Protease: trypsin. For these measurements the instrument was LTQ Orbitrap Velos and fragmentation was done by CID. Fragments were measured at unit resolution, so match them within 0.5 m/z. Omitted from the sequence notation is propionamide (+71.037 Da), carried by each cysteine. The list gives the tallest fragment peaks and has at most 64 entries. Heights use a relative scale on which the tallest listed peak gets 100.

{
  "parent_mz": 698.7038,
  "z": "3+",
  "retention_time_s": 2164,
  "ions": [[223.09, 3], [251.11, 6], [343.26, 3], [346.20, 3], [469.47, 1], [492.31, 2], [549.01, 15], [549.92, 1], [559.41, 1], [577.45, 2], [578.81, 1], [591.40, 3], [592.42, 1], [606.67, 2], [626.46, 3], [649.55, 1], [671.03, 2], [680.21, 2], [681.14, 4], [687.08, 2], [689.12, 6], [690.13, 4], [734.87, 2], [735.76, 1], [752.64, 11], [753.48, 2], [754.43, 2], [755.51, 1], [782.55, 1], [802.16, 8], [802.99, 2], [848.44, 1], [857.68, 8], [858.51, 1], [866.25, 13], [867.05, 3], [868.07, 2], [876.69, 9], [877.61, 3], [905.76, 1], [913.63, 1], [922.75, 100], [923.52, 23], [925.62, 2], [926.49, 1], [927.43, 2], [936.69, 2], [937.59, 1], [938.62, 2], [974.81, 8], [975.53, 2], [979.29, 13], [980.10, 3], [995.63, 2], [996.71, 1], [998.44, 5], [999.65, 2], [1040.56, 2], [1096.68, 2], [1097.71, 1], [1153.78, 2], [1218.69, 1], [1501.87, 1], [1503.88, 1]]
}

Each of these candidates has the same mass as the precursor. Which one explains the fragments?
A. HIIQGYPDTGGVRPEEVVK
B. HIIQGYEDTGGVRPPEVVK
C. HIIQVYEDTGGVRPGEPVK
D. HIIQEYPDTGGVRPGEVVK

C.

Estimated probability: 0.99
Fragment annotation:
343.26	y3
626.46	y6
1096.68	y11
549.01	y11(2+)
606.67	y12(2+)
671.03	y13(2+)
752.64	y14(2+)
802.16	y15(2+)
866.25	y16(2+)
922.75	y17(2+)
979.29	y18(2+)
251.11	b2
591.40	b5
754.43	b6
998.44	b8
876.69	b16(2+)
974.81	b18(2+)
346.20	b3-H2O
223.09	a2
755.51	b6 M+1
1097.71	y11 M+1